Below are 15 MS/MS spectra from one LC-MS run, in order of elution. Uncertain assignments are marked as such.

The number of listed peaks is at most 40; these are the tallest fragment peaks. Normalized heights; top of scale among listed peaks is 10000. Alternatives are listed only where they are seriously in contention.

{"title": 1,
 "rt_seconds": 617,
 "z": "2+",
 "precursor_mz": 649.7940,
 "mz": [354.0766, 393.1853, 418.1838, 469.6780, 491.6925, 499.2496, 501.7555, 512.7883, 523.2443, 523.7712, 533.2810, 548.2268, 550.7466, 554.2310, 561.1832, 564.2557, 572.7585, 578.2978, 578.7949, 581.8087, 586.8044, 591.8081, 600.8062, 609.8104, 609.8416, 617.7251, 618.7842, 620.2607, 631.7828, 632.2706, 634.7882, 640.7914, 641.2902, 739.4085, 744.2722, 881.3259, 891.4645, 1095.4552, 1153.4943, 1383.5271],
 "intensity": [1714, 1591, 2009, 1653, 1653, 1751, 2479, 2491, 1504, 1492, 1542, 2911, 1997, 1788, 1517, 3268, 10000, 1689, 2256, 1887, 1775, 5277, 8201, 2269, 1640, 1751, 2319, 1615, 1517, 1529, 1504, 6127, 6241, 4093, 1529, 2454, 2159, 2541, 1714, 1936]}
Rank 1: GPHTS(ph)PSHTLGK (prob. 0.98)
Modified residues: phosphorylation on S5
Matched intensity: 51%
Neutral mass: 1297.573 Da
What each peak is:
* 393.1853 = b4
* 491.6925 = b9(2+)
* 499.2496 = b10-H3PO4(2+)
* 523.7712 = y10-H3PO4(2+)
* 548.2268 = b10(2+)
* 564.2557 = y10-NH3(2+)
* 572.7585 = y10(2+)
* 600.8062 = precursor-H3PO4(2+)
* 640.7914 = precursor-H2O(2+)
* 641.2902 = precursor-NH3(2+)
* 739.4085 = y7
* 744.2722 = b7
* 881.3259 = b8
* 1095.4552 = b10

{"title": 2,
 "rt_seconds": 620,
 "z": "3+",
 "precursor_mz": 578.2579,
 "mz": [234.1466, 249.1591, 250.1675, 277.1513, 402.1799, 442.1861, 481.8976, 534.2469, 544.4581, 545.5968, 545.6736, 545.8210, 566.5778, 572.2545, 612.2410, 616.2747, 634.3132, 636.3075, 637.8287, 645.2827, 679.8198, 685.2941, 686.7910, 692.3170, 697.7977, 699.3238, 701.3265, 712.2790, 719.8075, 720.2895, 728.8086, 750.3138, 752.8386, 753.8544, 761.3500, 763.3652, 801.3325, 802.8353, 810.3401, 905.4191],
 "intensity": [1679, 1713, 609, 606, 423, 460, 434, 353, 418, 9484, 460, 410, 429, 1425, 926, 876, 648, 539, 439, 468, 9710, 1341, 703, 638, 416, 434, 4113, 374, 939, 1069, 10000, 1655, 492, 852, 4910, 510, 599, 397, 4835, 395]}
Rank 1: LYSGRPNSGS(ph)REDSK (prob. 0.55); alternatively LYSGRPNS(ph)GSREDSK (prob. 0.35)
Localization is not certain.
Neutral mass: 1731.752 Da
What each peak is, assuming the first:
* 234.1466 = y2
* 249.1591 = a2
* 277.1513 = b2
* 545.5968 = precursor-H3PO4(3+)
* 572.2545 = precursor-H2O(3+)
* 634.3132 = y5
* 636.3075 = y12-H3PO4(2+)
* 679.8198 = y13-H3PO4(2+)
* 685.2941 = y12(2+)
* 701.3265 = b13-H3PO4(2+)
* 719.8075 = y13-H2O(2+)
* 720.2895 = y13-NH3(2+)
* 728.8086 = y13(2+)
* 750.3138 = b13(2+)
* 761.3500 = y14-H3PO4(2+)
* 801.3325 = y14-H2O(2+)
* 810.3401 = y14(2+)

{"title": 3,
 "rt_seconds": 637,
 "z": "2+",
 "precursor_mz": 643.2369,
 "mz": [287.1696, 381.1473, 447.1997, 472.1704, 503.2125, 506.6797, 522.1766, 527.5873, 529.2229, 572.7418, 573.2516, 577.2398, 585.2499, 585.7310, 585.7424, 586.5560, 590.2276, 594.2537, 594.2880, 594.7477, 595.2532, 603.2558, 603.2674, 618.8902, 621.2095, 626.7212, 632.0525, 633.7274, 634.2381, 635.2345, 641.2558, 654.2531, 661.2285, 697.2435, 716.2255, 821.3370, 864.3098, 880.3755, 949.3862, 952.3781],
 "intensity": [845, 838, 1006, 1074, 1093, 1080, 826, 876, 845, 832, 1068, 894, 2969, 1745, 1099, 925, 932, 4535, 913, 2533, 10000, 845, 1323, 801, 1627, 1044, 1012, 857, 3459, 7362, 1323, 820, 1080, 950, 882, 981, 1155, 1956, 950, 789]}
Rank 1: HTS(ph)ALC(cam)NSC(cam)R (prob. 0.70); alternatively HT(ph)SALC(cam)NSC(cam)R (prob. 0.15)
Localization is not certain.
Neutral mass: 1284.459 Da
What each peak is, assuming the first:
* 590.2276 = b5
* 594.2537 = precursor-H3PO4(2+)
* 634.2381 = precursor-H2O(2+)
* 864.3098 = b7
* 880.3755 = y7
* 949.3862 = y8-H3PO4

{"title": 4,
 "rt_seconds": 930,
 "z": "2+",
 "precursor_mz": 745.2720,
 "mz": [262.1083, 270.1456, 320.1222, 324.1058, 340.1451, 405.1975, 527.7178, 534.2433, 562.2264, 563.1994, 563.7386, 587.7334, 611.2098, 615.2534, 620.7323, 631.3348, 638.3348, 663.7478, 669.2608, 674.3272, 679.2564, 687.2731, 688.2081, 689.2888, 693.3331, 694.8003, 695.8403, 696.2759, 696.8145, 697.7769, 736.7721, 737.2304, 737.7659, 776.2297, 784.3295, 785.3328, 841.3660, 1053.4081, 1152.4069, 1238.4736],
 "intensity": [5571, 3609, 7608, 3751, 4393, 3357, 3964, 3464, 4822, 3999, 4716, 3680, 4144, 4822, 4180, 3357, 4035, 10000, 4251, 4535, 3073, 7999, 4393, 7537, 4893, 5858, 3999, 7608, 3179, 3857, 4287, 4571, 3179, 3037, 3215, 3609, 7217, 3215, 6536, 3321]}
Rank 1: YSSSS(ph)GGSYEEEK (prob. 0.70); alternatively YSSS(ph)SGGSYEEEK (prob. 0.20)
Localization is not certain.
Neutral mass: 1488.529 Da
What each peak is, assuming the first:
* 320.1222 = b3-H2O
* 405.1975 = y3
* 527.7178 = y10-H3PO4(2+)
* 534.2433 = y4
* 611.2098 = y11-H2O(2+)
* 663.7478 = y12(2+)
* 688.2081 = b7-H2O
* 696.2759 = precursor-H3PO4(2+)
* 736.7721 = precursor-NH3(2+)
* 784.3295 = y6
* 841.3660 = y7
* 1152.4069 = y10

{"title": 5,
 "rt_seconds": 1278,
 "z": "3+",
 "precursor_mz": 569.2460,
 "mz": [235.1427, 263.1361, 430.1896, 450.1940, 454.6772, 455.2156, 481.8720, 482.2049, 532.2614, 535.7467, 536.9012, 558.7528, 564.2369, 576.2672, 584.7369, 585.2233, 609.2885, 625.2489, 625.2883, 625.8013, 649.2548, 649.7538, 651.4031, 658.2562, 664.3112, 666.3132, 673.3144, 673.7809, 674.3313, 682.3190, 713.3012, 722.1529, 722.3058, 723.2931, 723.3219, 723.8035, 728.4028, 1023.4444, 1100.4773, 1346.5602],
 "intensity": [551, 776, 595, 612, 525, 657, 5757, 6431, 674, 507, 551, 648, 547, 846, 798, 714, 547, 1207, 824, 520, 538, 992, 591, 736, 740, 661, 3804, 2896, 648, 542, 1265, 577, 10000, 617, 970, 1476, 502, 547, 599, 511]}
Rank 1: YVPPSSTDRS(ph)PYEK (prob. 0.75); alternatively YVPPSS(ph)TDRSPYEK (prob. 0.05)
Localization is not certain.
Neutral mass: 1704.716 Da
What each peak is, assuming the first:
* 235.1427 = a2
* 263.1361 = b2
* 430.1896 = y6(2+)
* 481.8720 = y12(3+)
* 482.2049 = y12(3+) 13C
* 576.2672 = y10-H3PO4(2+)
* 625.2489 = y10(2+)
* 673.3144 = y12-H3PO4(2+)
* 673.7809 = y11(2+)
* 713.3012 = y12-H2O(2+)
* 722.3058 = y12(2+)
* 1346.5602 = y11

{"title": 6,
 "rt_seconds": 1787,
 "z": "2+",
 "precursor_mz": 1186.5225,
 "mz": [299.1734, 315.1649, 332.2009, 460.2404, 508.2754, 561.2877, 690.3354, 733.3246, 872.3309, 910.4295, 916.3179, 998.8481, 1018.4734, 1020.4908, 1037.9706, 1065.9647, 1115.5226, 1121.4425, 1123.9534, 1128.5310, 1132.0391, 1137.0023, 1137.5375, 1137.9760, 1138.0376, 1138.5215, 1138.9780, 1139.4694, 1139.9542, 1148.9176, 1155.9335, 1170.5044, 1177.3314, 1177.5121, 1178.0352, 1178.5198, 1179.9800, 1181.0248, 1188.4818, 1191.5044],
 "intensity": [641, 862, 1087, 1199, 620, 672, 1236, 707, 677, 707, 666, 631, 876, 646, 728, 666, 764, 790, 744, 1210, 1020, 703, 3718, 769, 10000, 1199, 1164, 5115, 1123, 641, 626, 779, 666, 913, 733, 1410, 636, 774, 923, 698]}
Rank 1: T(ph)VSASESEDRLVAEQETEPSK (prob. 0.40); alternatively TVS(ph)ASESEDRLVAEQETEPSK (prob. 0.05); alternatively TVSAS(ph)ESEDRLVAEQETEPSK (prob. 0.05); alternatively TVSASES(ph)EDRLVAEQETEPSK (prob. 0.05)
Localization is not certain.
Neutral mass: 2371.030 Da
What each peak is, assuming the first:
* 460.2404 = y4
* 561.2877 = y5
* 690.3354 = y6
* 1018.4734 = y9
* 1037.9706 = y19-NH3(2+)
* 1137.5375 = precursor-H3PO4(2+)
* 1177.5121 = precursor-H2O(2+)
* 1178.0352 = precursor-NH3(2+)

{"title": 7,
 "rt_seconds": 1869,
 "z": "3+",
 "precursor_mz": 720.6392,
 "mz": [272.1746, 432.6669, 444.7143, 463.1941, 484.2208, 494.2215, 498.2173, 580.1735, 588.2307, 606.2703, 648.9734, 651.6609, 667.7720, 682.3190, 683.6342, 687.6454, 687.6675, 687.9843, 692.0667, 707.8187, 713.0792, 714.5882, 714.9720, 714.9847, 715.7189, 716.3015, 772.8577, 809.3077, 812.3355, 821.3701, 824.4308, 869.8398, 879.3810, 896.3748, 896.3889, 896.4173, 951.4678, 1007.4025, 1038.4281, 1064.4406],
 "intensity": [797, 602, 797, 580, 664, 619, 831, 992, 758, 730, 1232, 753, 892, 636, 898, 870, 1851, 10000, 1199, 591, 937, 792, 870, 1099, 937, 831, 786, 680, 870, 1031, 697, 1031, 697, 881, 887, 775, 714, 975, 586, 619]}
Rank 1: RPDDGSREAMNNLS(ph)DFQK (prob. 0.50); alternatively RPDDGS(ph)REAMNNLSDFQK (prob. 0.40)
Localization is not certain.
Neutral mass: 2158.896 Da
What each peak is, assuming the first:
* 484.2208 = b4
* 606.2703 = b11-H2O(2+)
* 687.9843 = precursor-H3PO4(3+)
* 714.9720 = precursor-NH3(3+)
* 812.3355 = b14(2+)
* 869.8398 = b15(2+)
* 896.3748 = y15(2+)
* 896.3889 = b8-NH3
* 1007.4025 = b17(2+)

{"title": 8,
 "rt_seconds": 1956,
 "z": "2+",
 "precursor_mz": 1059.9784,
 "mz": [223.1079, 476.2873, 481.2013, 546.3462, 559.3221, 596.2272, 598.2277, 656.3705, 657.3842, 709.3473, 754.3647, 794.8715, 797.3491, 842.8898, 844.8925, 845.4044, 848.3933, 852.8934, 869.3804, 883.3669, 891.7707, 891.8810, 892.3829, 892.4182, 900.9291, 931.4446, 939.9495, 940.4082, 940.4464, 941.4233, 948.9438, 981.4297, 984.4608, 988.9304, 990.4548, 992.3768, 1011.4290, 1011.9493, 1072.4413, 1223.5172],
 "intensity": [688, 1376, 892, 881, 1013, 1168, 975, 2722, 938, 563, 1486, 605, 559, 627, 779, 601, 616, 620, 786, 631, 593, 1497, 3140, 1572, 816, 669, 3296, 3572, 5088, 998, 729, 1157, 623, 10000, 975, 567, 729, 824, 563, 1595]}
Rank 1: AAPPPPALT(ph)PDSQTVDSSC(cam)K (prob. 0.90)
Modified residues: phosphorylation on T9 and carbamidomethylation on C19
Matched intensity: 58%
Neutral mass: 2117.942 Da
What each peak is:
* 476.2873 = int. PPPAL
* 481.2013 = y4
* 596.2272 = y5
* 842.8898 = y16-H3PO4(2+)
* 883.3669 = y16-NH3(2+)
* 891.8810 = y16(2+)
* 892.3829 = y16(2+) 13C
* 939.9495 = y18-H3PO4(2+)
* 940.4082 = y17(2+)
* 940.4464 = y18-H3PO4(2+) 13C
* 988.9304 = y18(2+)
* 1011.4290 = y9
* 1223.5172 = y11

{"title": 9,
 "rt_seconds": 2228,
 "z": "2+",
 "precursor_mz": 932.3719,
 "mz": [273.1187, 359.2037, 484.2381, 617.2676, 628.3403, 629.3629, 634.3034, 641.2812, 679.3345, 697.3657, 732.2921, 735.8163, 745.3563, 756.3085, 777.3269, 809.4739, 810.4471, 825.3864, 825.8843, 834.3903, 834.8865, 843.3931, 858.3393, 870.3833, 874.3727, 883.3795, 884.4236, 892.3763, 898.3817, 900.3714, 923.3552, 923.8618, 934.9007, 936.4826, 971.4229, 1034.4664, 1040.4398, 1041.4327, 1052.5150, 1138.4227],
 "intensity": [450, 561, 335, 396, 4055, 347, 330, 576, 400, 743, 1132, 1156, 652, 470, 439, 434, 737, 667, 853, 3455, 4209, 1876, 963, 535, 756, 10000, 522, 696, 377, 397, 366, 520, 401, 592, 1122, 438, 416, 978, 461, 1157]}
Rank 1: (pyro)-QPSPSHDGS(ph)LS(ph)PLQDR (prob. 0.90)
Modified residues: cyclisation to pyroglutamate on the N-terminus, phosphorylation on S9 and phosphorylation on S11
Matched intensity: 53%
Neutral mass: 1862.729 Da
What each peak is:
* 273.1187 = y2-NH3
* 617.2676 = b6
* 628.3403 = y5
* 697.3657 = y6-H3PO4
* 732.2921 = b7
* 735.8163 = y13-H3PO4(2+)
* 777.3269 = y6-H2O
* 810.4471 = y7-H3PO4
* 858.3393 = b9-H3PO4
* 883.3795 = precursor-H3PO4(2+)
* 923.3552 = precursor-H2O(2+)
* 923.8618 = precursor-NH3(2+)
* 971.4229 = b10-H3PO4
* 1034.4664 = y9-H3PO4
* 1138.4227 = b11-H3PO4

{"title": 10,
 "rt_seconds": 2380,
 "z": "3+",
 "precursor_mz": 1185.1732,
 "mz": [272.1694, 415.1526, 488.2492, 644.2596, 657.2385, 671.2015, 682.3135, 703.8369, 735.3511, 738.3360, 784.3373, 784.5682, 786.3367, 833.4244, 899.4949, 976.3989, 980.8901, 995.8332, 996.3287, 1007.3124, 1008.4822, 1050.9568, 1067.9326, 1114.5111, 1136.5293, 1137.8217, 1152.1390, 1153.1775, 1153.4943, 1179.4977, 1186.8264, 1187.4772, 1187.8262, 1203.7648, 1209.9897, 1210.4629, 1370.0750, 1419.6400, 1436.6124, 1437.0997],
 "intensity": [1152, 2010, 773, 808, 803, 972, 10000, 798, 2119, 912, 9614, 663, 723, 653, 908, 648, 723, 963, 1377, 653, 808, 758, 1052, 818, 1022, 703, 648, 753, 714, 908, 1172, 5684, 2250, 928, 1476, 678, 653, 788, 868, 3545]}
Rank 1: GGQGDPAVPTQQPADPSTPEQQNS(ph)PSGS(ph)EQFVR (prob. 0.35); alternatively GGQGDPAVPTQQPADPSTPEQQNS(ph)PS(ph)GSEQFVR (prob. 0.10)
Localization is not certain.
Neutral mass: 3552.498 Da
What each peak is, assuming the first:
* 415.1526 = b5
* 682.3135 = b8
* 1008.4822 = b11
* 1067.9326 = y18(2+)
* 1136.5293 = b12
* 1179.4977 = precursor-NH3(3+)
* 1419.6400 = b15
* 1436.6124 = y25(2+)

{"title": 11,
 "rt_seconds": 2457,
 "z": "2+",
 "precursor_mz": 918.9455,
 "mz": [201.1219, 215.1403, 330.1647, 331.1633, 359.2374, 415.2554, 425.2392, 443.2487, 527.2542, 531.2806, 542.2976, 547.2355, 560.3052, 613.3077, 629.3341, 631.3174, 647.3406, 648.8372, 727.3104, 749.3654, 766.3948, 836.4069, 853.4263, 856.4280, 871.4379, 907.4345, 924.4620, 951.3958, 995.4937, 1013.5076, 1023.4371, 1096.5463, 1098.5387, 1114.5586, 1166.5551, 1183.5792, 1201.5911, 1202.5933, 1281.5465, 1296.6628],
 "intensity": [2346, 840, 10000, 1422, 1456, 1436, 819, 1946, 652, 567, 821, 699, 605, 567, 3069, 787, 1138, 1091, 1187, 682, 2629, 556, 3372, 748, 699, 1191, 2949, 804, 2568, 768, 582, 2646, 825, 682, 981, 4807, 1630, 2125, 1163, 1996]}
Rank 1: SLEIISTAASHSNS(ph)AIR (prob. 0.70); alternatively SLEIISTAASHS(ph)NSAIR (prob. 0.30)
Localization is not certain.
Neutral mass: 1835.876 Da
What each peak is, assuming the first:
* 201.1219 = b2
* 330.1647 = b3
* 359.2374 = y3
* 415.2554 = a4
* 425.2392 = b4-H2O
* 443.2487 = b4
* 542.2976 = y5-H3PO4
* 547.2355 = y10(2+)
* 629.3341 = y6-H3PO4
* 648.8372 = y13-H3PO4(2+)
* 727.3104 = y6
* 766.3948 = y7-H3PO4
* 853.4263 = y8-H3PO4
* 924.4620 = y9-H3PO4
* 951.3958 = y8
* 995.4937 = y10-H3PO4
* 1096.5463 = y11-H3PO4
* 1183.5792 = y12-H3PO4
* 1281.5465 = y12
* 1296.6628 = y13-H3PO4

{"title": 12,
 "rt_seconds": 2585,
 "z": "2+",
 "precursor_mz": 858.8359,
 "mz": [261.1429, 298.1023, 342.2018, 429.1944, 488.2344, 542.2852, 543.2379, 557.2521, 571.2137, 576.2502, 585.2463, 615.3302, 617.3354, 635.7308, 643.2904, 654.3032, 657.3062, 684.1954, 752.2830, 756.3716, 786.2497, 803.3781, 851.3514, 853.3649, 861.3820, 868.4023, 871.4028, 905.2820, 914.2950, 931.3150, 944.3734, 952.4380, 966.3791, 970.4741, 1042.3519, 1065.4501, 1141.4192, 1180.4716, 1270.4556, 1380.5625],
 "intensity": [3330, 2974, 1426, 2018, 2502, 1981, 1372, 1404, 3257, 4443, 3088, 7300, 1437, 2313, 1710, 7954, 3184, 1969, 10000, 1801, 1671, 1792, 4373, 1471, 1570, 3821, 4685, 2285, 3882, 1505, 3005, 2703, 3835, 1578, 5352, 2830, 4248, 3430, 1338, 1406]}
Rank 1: LQC(cam)S(ph)DTEQVEADLE (prob. 0.65); alternatively LQC(cam)SDT(ph)EQVEADLE (prob. 0.25)
Localization is not certain.
Neutral mass: 1715.657 Da
What each peak is, assuming the first:
* 261.1429 = y2
* 429.1944 = y4-H2O
* 576.2502 = y5
* 657.3062 = y6-H2O
* 684.1954 = b5
* 803.3781 = y7
* 914.2950 = b7
* 944.3734 = b8-H3PO4
* 1042.3519 = b8
* 1141.4192 = b9
* 1270.4556 = b10

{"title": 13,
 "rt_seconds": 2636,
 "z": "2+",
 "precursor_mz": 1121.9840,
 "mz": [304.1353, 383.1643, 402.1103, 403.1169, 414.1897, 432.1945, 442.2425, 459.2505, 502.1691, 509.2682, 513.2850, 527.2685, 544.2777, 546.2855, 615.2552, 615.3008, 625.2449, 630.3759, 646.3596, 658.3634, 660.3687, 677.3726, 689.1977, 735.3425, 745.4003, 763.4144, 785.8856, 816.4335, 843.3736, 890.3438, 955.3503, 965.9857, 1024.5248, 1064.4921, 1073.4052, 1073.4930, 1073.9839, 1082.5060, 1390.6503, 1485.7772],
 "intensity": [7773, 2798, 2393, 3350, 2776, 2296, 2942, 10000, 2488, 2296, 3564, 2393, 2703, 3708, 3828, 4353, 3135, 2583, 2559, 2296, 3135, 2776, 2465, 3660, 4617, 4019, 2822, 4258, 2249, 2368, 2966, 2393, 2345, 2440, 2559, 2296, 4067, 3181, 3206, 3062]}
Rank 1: S(ph)PHQLLSPSSFS(ph)PSATPSQK (prob. 0.40); alternatively S(ph)PHQLLSPSSFSPSAT(ph)PSQK (prob. 0.20); alternatively S(ph)PHQLLSPSSFSPS(ph)ATPSQK (prob. 0.15); alternatively S(ph)PHQLLSPSS(ph)FSPSATPSQK (prob. 0.05)
Localization is not certain.
Neutral mass: 2241.953 Da
What each peak is, assuming the first:
* 304.1353 = b3-H3PO4
* 402.1103 = b3
* 432.1945 = b4-H3PO4
* 459.2505 = y4
* 625.2449 = b5-H2O
* 658.3634 = b6-H3PO4
* 745.4003 = b7-H3PO4
* 843.3736 = b7

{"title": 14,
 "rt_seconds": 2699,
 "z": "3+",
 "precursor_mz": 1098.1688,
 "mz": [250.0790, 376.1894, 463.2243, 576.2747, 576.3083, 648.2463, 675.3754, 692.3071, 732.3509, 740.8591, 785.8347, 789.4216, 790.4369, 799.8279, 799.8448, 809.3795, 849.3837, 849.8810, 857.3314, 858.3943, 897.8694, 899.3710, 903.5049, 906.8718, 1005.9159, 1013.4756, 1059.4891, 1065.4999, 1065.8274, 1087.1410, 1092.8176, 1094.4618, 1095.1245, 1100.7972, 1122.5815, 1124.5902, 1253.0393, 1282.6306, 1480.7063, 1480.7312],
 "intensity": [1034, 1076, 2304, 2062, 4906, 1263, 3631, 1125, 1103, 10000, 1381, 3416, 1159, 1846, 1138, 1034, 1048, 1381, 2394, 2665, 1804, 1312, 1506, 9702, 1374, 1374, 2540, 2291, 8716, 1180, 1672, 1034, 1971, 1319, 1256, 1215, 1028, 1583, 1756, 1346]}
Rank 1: KKPS(ph)TDEQTSSAEEDVPTC(cam)GYLNVLSNSR (prob. 0.25); alternatively KKPSTDEQTS(ph)SAEEDVPTC(cam)GYLNVLSNSR (prob. 0.20); alternatively KKPSTDEQTSS(ph)AEEDVPTC(cam)GYLNVLSNSR (prob. 0.20); alternatively KKPST(ph)DEQTSSAEEDVPTC(cam)GYLNVLSNSR (prob. 0.10)
Localization is not certain.
Neutral mass: 3291.485 Da
What each peak is, assuming the first:
* 376.1894 = y3
* 463.2243 = y4
* 576.3083 = y5
* 675.3754 = y6
* 692.3071 = int. PTC(cam)GYL
* 732.3509 = y13-NH3(2+)
* 740.8591 = y13(2+)
* 789.4216 = y7
* 799.8279 = b14(2+)
* 857.3314 = b15(2+)
* 897.8694 = b16-H2O(2+)
* 906.8718 = b16(2+)
* 1005.9159 = b18(2+)
* 1065.4999 = precursor-H3PO4(3+)
* 1122.5815 = y10
* 1282.6306 = y11
* 1480.7312 = y13

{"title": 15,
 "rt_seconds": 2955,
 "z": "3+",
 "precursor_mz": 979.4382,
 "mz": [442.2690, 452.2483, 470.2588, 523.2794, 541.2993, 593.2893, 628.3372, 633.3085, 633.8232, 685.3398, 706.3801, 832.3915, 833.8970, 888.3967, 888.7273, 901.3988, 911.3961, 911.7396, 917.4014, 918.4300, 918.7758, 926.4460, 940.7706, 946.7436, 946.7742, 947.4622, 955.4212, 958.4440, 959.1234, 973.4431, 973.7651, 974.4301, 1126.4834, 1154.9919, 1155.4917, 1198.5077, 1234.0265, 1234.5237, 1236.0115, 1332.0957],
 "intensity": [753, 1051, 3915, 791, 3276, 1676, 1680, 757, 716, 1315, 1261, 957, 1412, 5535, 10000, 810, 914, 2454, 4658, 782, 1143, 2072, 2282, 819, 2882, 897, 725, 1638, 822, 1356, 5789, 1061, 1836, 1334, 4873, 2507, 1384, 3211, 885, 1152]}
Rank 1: VSSPVASGM(ox)SS(ph)PSGGSTVSFSHTLPDFSK (prob. 0.40); alternatively VSSPVASGM(ox)SSPS(ph)GGSTVSFSHTLPDFSK (prob. 0.10); alternatively VSSPVASGM(ox)SSPSGGSTVSFS(ph)HTLPDFSK (prob. 0.10); alternatively VSSPVASGM(ox)S(ph)SPSGGSTVSFSHTLPDFSK (prob. 0.05)
Localization is not certain.
Neutral mass: 2935.293 Da
What each peak is, assuming the first:
* 442.2690 = a5
* 452.2483 = b5-H2O
* 470.2588 = b5
* 523.2794 = b6-H2O
* 541.2993 = b6
* 593.2893 = y5
* 628.3372 = b7
* 633.3085 = y11(2+)
* 685.3398 = b8
* 706.3801 = y6
* 832.3915 = b9
* 833.8970 = y16(2+)
* 888.3967 = y26(3+)
* 888.7273 = y26(3+) 13C
* 901.3988 = b10-H2O
* 917.4014 = y27(3+)
* 946.7742 = precursor-H3PO4(3+)
* 973.4431 = precursor-H2O(3+)
* 973.7651 = precursor-NH3(3+)
* 1126.4834 = y21(2+)
* 1154.9919 = y22(2+)
* 1198.5077 = y23(2+)
* 1234.0265 = y24(2+)
* 1234.5237 = y24(2+) 13C
* 1332.0957 = y26(2+)

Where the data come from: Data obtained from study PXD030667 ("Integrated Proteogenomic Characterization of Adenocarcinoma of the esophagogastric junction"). The sample material stems from Homo sapiens. Protein digestion was performed with trypsin. Recorded on autoflex.